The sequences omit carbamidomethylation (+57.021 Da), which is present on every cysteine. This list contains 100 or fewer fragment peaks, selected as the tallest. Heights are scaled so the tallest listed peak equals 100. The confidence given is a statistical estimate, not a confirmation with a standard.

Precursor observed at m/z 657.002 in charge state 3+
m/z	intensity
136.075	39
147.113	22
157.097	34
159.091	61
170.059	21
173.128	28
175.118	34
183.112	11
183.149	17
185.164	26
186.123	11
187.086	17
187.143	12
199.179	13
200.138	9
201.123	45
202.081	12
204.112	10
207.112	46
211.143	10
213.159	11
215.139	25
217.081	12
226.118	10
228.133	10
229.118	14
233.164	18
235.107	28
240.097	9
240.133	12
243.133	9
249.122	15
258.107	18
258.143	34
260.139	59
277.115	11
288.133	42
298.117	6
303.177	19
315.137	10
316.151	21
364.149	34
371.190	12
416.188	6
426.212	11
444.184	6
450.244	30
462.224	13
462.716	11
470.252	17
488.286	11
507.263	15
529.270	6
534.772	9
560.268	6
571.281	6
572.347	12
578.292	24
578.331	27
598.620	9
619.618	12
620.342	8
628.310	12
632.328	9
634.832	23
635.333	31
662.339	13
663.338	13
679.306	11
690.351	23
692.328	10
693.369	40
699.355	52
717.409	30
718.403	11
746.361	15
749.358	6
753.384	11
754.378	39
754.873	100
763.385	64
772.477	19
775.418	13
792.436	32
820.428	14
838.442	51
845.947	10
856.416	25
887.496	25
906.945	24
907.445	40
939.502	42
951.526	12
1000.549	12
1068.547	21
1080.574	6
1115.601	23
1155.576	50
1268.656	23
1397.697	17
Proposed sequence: GVTWQELSEFVDKFGAR [99%]
Calculated monoisotopic mass: 1967.9741 Da; Bonds covered: 13 of 16; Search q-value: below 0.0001; Protein's organism: Nasonia vitripennis
Explained peaks:
mz,ion
157.097,b2
159.091,immonium W
173.128,internal VT-CO
175.118,y1
183.112,internal VT-H2O
201.123,internal VT
215.139,internal EL-CO
217.081,internal SE
240.097,internal QE-H2O
240.133,b3-H2O
243.133,internal EL
249.122,internal EF-CO
258.107,internal QE
258.143,b3
260.139,internal TW-CO
277.115,internal EF
288.133,internal TW
303.177,y3
364.149,internal SEF
371.190,internal QEL
426.212,b4-H2O
444.184,internal WQE
450.244,y4
470.252,y8(2+)
534.772,y9(2+)
571.281,y14(3+)
578.292,y10(2+)
634.832,y11(2+)
635.333,y11(2+)+i
690.351,y12-H2O(2+)
693.369,y6
699.355,y12(2+)
754.378,y13-H2O(2+)
754.873,y13-NH3(2+)
763.385,y13(2+)
792.436,y7
856.416,y14(2+)
906.945,y15(2+)
907.445,y15(2+)+i
939.502,y8
1068.547,y9
1155.576,y10
1268.656,y11
1397.697,y12

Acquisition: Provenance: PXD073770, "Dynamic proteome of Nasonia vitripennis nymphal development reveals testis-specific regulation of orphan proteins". The sample was taken from Nasonia vitripennis. Enzymatic digestion was performed using trypsin. Acquired on Q Exactive HF.